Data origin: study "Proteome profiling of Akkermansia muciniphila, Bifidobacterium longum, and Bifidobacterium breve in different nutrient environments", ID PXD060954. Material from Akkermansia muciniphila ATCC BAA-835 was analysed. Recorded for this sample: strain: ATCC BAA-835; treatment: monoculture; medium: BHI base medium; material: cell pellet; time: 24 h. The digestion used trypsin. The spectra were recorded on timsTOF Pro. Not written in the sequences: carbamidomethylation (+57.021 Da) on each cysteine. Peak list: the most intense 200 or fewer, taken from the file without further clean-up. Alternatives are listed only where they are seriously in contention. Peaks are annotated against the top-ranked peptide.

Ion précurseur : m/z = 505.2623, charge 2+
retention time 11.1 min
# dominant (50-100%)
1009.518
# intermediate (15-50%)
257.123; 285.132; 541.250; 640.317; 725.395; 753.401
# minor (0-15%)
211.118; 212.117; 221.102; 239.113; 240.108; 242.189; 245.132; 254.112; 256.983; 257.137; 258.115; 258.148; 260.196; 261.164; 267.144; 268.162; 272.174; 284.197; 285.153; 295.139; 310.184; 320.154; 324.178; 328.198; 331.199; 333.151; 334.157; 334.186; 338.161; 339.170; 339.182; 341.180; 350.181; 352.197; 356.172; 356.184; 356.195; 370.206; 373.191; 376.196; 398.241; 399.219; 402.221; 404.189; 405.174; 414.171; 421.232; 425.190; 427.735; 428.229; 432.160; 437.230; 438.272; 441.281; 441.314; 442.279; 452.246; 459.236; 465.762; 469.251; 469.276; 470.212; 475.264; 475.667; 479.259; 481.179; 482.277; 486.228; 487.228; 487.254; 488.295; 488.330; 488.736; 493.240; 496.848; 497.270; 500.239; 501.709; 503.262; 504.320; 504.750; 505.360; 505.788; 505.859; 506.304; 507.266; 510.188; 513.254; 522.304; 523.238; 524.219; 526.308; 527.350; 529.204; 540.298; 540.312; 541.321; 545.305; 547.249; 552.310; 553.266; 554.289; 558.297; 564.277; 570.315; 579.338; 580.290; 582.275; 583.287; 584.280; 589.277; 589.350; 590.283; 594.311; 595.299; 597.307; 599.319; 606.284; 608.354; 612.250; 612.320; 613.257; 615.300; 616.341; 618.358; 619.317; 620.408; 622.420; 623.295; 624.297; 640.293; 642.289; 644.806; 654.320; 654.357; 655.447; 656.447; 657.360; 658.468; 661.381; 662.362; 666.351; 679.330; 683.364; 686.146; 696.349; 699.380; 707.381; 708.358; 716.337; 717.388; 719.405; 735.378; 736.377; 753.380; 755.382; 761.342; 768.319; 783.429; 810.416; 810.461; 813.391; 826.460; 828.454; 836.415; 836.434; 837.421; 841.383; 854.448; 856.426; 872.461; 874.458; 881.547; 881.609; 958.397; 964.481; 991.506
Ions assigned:
y(2): 257.123
y(3): 370.206
y(4): 469.276
y(5): 540.312
y(6): 654.357
y(7): 725.395
y(8): 872.461
b(2): 285.132
b(3): 356.172
b(4): 470.212
b(5): 541.250
b(6): 640.317
b(7): 753.401
b(8): 854.448
b(8)^2: 427.735
y(2)-18: 239.113
y(3)-18: 352.197
y(5)-18: 522.304
y(7)-18: 707.381
y(7)-17: 708.358
b(3)-18: 338.161
b(5)-18: 523.238
b(5)-17: 524.219
b(6)-17: 623.295
b(8)-18: 836.434
a(2): 257.137
a(5): 513.254
a(6): 612.320
precursor: 1009.518
int AVL: 284.197
int NAV: 285.153
int FAN: 333.151
int NAVL: 398.241
int FANA: 404.189
b(6)-17 13C: 624.297
Candidate: HFANAVLTH - high, 99%
Chemical formula: C46H68N14O12
Backbone bonds with an ion: 8 of 8
Measured neutral mass: 1008.510 Da